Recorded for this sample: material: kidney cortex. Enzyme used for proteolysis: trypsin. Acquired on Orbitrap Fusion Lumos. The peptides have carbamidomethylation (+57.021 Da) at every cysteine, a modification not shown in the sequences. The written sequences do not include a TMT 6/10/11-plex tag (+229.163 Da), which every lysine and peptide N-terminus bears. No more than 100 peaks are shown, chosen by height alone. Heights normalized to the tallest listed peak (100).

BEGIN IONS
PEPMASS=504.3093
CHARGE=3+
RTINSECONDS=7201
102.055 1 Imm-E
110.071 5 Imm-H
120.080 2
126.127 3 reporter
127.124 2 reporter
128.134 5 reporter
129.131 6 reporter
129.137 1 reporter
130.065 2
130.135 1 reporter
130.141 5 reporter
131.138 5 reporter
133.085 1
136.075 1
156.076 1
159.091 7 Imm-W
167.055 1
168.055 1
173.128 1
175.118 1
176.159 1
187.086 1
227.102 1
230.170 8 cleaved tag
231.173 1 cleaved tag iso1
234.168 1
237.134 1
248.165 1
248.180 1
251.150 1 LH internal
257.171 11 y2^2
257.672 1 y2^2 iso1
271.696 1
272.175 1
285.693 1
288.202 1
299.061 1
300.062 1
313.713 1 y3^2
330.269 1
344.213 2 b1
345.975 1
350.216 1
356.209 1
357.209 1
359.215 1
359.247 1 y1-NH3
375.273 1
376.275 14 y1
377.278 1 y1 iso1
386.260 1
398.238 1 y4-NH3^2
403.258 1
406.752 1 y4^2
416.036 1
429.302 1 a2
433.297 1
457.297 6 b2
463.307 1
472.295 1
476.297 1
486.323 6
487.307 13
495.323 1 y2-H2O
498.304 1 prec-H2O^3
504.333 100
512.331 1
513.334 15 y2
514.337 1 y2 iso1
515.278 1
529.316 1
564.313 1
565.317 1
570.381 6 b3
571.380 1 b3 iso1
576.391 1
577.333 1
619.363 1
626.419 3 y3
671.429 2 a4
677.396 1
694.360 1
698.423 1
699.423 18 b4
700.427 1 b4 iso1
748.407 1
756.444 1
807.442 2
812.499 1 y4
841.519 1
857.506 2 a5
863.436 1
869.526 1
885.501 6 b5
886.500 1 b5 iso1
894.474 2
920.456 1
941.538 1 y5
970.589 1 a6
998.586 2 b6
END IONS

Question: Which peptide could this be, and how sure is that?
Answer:
1) NLIEWLHK [0.99]